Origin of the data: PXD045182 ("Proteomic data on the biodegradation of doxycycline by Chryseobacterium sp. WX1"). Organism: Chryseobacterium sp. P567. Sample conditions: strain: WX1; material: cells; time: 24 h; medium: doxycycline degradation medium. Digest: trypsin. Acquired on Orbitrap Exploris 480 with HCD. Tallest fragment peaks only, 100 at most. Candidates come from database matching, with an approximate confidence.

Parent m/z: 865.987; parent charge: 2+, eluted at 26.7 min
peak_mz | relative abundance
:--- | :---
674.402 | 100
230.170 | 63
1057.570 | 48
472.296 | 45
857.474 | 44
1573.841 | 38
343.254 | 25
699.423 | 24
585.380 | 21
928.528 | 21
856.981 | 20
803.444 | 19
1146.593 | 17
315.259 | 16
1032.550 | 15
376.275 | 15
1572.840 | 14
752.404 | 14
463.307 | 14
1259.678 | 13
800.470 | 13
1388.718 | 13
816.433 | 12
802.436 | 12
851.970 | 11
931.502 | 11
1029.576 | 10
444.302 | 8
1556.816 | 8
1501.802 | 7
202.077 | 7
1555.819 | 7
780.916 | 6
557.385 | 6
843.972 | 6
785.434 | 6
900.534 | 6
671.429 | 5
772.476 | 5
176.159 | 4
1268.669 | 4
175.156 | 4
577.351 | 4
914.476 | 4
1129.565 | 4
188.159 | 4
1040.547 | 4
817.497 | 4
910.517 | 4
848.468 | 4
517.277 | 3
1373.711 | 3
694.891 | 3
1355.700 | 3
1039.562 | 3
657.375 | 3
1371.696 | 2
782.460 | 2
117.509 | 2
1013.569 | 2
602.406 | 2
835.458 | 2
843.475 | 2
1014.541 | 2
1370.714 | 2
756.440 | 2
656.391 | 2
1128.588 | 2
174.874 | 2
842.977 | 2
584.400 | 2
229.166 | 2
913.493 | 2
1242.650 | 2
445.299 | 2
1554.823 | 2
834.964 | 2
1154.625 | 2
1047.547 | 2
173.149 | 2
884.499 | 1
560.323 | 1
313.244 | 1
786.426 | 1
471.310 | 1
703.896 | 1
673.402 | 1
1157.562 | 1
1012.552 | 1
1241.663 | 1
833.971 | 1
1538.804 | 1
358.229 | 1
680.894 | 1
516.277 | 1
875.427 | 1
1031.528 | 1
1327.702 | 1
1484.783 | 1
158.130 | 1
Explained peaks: 230.170 is cleaved tag, 315.259 is a1, 343.254 is b1, 376.275 is y1, 444.302 is a2, 445.299 is y2-18, 463.307 is y2, 472.296 is b2, 557.385 is a3, 560.323 is y3-17, 577.351 is y3, 585.380 is b3, 656.391 is y4-18, 657.375 is y4-17, 671.429 is a4, 674.402 is y4, 699.423 is b4, 772.476 is a5, 782.460 is b5-18, 785.434 is y5-18, 786.426 is y5-17, 800.470 is b5, 803.444 is y5, 856.981 is prec-18(2+), 857.474 is prec-17(2+), 900.534 is a6, 910.517 is b6-18, 913.493 is y6-18, 914.476 is y6-17, 928.528 is b6, 931.502 is y6, 1014.541 is y7-18, 1029.576 is a7, 1032.550 is y7, 1039.562 is b7-18, 1040.547 is b7-17, 1057.570 is b7, 1128.588 is y8-18, 1129.565 is y8-17, 1146.593 is y8, 1154.625 is b8, 1241.663 is y9-18, 1242.650 is y9-17, 1259.678 is y9, 1268.669 is b9, 1327.702 is a10, 1355.700 is b10, 1370.714 is y10-18, 1371.696 is y10-17, 1388.718 is y10
Proposed peptide: [+229.1629]-LELNTQEPNSK[+229.1629], 99%
Elemental formula: C69[13C]8H129N17[15N]2O25
Theoretical neutral mass: 1729.9616 Da
Explained intensity: 75%
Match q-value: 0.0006
Observed mass: 1729.959 Da